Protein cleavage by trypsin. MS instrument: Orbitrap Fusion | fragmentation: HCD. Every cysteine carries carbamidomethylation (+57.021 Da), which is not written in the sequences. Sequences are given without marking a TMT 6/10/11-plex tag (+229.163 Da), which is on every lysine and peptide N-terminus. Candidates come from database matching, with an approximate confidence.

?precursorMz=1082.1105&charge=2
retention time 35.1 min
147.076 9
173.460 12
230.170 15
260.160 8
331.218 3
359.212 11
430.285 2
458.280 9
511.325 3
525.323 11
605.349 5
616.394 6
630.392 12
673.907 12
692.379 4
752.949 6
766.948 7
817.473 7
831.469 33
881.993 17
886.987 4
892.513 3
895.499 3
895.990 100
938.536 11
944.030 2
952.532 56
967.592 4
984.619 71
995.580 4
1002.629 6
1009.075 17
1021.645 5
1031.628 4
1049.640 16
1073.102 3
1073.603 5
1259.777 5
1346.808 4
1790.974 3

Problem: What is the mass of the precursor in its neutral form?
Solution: 2162.206 Da. Working: subtract the proton mass 1.00728 from the m/z, then multiply by 2.

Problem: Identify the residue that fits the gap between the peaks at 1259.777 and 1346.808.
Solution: The match is serine (S): gap 87.031, residue mass 87.032.

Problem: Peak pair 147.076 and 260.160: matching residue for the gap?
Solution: The residue matching the gap of 113.084 is leucine or isoleucine (L/I), residue mass 113.084.

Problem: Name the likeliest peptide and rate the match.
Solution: EVFSKPISWEELLQ (0.99)

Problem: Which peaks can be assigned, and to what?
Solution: y1 = 147.076 | cleaved tag = 230.170 | y2 = 260.160 | a1 = 331.218 | b1 = 359.212 | a2 = 430.285 | b2 = 458.280 | b3 = 605.349 | b7++ = 630.392 | b8++ = 673.907 | b4 = 692.379 | b9++ = 766.948 | b10++ = 831.469 | b11-H2O++ = 886.987 | b11++ = 895.990 | b12++ = 952.532 | b13++ = 1009.075 | a5 = 1021.645 | b5-H2O = 1031.628 | b5 = 1049.640 | prec-H2O++ = 1073.102 | prec-NH3++ = 1073.603 | b7 = 1259.777 | b8 = 1346.808 | b11 = 1790.974

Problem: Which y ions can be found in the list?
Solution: y1 and y2.

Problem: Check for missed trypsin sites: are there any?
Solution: No missed cleavages.

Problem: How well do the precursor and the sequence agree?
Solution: Calculated m/z: 1082.1087; error: +1.6 ppm.

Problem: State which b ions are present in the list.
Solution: b1, b2, b3, b4, b5, b7, b8, b9, b10, b11, b12 and b13.